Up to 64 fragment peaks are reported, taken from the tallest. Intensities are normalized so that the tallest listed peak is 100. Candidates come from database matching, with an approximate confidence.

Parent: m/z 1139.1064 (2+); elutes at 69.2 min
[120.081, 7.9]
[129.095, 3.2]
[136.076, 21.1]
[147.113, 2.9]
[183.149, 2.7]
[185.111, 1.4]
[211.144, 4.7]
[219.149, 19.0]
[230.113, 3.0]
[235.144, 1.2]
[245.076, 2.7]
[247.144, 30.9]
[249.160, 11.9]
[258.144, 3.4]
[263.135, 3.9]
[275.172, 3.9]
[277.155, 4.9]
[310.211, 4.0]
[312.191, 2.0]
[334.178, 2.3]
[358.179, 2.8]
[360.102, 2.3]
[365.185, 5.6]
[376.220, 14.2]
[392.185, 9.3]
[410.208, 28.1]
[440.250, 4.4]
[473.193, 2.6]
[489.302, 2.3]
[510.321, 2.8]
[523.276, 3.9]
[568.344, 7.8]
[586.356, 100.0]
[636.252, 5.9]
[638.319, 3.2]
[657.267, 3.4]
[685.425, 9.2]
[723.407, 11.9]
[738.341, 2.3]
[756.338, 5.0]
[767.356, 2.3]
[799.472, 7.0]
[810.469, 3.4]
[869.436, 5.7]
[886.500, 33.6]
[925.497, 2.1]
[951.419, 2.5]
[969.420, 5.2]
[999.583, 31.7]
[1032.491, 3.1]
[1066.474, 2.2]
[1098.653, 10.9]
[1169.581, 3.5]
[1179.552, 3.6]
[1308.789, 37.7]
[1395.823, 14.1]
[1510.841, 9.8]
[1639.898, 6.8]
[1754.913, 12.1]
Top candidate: FVYIDEDSPLVISNVPLTQK (99%)
Mods: none
Molecular formula: C105H165N23O33
Theoretical neutral mass: 2276.1940 Da
Matched intensity: 85%
Cleavages seen: 18 of 19
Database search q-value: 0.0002
Observed mass: 2276.198 Da
Residues the ladder does not order: F1-V2
Fragment matches: 120.081 (Imm-F), 136.076 (Imm-Y), 147.113 (y1), 183.149 (internal PL-CO), 211.144 (internal PL), 219.149 (a2), 230.113 (internal TQ), 245.076 (internal DE), 247.144 (b2), 249.160 (internal YI-CO), 258.144 (y2-NH3), 275.172 (y2), 277.155 (internal YI), 310.211 (internal PLV), 312.191 (internal PLT), 360.102 (internal DED), 376.220 (y3), 410.208 (b3), 440.250 (internal PLTQ), 489.302 (y4), 568.344 (y5-H2O), 586.356 (y5), 638.319 (b5), 685.425 (y6), 767.356 (b6), 799.472 (y7), 886.500 (y8), 925.497 (y17-H2O++), 969.420 (b8), 999.583 (y9), 1066.474 (b9), 1098.653 (y10), 1179.552 (b10), 1308.789 (y12), 1395.823 (y13), 1510.841 (y14), 1639.898 (y15), 1754.913 (y16)

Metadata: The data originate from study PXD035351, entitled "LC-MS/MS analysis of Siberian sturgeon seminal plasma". The sample was prepared from Acipenser baerii. Proteomic characterisation of seminal plasma from mature male Siberian sturgeon after hormone-induced spermiation, combining gel-free LC-MS/MS with 2DE and blue native/SDS-PAGE. There are no experimental groups; six males were sampled and each sample was acquired over several MS1 scan ranges. Experimental condition: material: seminal plasma; treatment: LH-RH injection. Enzymatic digestion was performed using trypsin. MS/MS acquired on Orbitrap Exploris 480.